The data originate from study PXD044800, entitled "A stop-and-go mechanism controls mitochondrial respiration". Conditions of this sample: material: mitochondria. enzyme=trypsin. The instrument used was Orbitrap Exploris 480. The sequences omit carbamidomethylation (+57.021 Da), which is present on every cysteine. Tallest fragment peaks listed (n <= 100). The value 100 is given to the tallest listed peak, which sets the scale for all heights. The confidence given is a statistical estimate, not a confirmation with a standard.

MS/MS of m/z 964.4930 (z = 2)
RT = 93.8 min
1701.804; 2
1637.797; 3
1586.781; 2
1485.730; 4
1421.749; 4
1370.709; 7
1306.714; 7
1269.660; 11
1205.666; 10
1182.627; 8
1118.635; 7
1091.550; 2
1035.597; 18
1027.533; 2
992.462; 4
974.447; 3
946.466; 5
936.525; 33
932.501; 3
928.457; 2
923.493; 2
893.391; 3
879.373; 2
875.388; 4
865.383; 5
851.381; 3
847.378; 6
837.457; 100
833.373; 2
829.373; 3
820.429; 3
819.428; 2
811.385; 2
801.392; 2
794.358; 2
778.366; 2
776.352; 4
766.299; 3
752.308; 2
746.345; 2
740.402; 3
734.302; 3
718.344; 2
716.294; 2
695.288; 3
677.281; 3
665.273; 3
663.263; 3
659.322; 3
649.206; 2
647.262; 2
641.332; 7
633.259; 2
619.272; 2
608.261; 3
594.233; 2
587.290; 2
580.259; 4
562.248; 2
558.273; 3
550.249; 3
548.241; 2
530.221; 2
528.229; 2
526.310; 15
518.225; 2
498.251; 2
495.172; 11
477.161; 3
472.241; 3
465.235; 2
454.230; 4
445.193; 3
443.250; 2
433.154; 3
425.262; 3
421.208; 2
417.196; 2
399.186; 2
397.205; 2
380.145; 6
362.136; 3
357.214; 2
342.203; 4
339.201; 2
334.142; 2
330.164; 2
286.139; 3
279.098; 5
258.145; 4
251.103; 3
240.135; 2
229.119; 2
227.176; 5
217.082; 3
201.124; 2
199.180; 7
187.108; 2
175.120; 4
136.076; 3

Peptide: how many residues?
Its length is 17 residues.

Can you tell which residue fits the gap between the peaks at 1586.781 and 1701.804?
Gap of 115.023 observed, consistent with residue mass 115.027 for aspartate (D).

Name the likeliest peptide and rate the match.
LLDTDTSM[+15.9949]VVPVDTHIR, probability 99%

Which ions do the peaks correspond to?
175.120 = y_1, 425.262 = y_3, 526.310 = y_4, 641.332 = y_5, 740.402 = y_6, 837.457 = y_7, 936.525 = y_8, 1035.597 = y_9, 1182.627 = y_10, 1269.660 = y_11, 1370.709 = y_12, 1485.730 = y_13, 1586.781 = y_14, 1701.804 = y_15, 227.176 = b_2, 342.203 = b_3, 443.250 = b_4, 558.273 = b_5, 659.322 = b_6, 746.345 = b_7, 893.391 = b_8, 992.462 = b_9, 820.429 = y_7-NH3, 1118.635 = y_10-CH4SO, 1205.666 = y_11-CH4SO, 1306.714 = y_12-CH4SO, 875.388 = b_8-H2O, 928.457 = b_9-CH4SO, 974.447 = b_9-H2O, 1027.533 = b_10-CH4SO, 199.180 = a_2, 201.124 = int. LD-CO, 217.082 = int. DT, 229.119 = int. LD, 330.164 = int. LDT, 334.142 = int. SM[+15.9949]V, 433.154 = int. DTDT, 445.193 = int. LDTD